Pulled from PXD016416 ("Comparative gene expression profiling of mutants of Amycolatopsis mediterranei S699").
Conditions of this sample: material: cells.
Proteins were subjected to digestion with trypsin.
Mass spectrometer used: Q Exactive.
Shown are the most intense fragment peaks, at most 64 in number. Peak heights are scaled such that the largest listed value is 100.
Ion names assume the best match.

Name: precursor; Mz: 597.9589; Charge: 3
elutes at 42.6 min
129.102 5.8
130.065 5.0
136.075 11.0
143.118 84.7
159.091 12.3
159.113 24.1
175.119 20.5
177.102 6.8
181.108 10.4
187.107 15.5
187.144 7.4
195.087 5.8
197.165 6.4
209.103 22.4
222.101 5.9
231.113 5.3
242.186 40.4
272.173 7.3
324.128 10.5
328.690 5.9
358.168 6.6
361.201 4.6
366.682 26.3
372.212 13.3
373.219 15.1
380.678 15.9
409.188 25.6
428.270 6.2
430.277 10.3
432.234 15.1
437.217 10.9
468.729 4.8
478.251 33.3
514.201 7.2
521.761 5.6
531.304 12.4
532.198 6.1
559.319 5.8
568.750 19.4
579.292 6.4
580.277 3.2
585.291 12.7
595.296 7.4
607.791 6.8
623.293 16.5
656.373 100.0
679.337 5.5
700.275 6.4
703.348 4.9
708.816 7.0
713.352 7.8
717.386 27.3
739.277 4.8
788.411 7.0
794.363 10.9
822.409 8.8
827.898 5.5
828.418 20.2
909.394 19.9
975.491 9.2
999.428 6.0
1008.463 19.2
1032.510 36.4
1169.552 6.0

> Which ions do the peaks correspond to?
ion	m/z
y1	175.119
y4	430.277
y5	559.319
y6	656.373
y6^2+	328.690
y8	828.418
y9	975.491
y10	1032.510
y11	1169.552
y11^2+	585.291
y15^2+	827.898
b2	209.103
b3	324.128
b4	437.217
b5	623.293
b6^2+	380.678
b7^2+	409.188
b10^2+	568.750
a2	181.108
a5	595.296
int HG	195.087
imm(W)	159.091

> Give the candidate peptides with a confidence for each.
1. HADIWHGFGDPEVVGR [99%]

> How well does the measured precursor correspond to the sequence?
Referenced to the computed m/z of 597.9569, the error is +3.3 ppm.

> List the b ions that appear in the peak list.
b2, b3, b4, b5, b6, b7 and b10.

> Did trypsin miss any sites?
No missed sites.

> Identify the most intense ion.
The identity of the m/z 656.373 peak is y6: the last 6 residues (PEVVGR), charge 1+.